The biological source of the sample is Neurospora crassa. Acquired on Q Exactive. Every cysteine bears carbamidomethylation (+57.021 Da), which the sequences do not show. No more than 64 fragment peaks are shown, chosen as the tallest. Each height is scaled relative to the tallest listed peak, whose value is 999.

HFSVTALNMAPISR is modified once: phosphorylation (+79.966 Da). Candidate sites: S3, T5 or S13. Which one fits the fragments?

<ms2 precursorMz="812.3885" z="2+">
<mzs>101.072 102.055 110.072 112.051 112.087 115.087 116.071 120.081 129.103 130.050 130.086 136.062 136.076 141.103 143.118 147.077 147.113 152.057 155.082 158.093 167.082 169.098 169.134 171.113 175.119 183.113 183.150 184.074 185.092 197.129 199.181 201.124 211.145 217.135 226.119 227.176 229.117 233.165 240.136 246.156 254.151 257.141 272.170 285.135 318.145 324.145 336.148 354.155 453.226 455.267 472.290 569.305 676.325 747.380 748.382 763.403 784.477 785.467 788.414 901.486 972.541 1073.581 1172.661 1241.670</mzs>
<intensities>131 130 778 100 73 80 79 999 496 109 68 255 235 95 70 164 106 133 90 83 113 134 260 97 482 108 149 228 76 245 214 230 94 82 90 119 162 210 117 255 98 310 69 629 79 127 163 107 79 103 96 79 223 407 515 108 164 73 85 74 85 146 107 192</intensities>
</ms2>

A modification at S3 accounts for y10 at 1073.581 and y11 at 1172.661, whereas one at T5 does not. For y4 at 472.290, y10 at 1073.581 and y11 at 1172.661, S3 gives a match and placement on S13 gives none. Modified at S3: HFS[Phospho]VTALNMAPISR.

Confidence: confident
Labelled peaks: 110.072 -> immonium H; 112.087 -> immonium R-NH3; 120.081 -> immonium F; 158.093 -> y1-NH3; 175.119 -> y1; 257.141 -> a2; 285.135 -> b2; 354.155 -> b3-H3PO4; 453.226 -> b4-H3PO4; 455.267 -> y4-NH3; 472.290 -> y4; 763.403 -> precursor-H3PO4^2; 788.414 -> y7; 901.486 -> y8; 972.541 -> y9; 1073.581 -> y10; 1172.661 -> y11; 1241.670 -> y12-H3PO4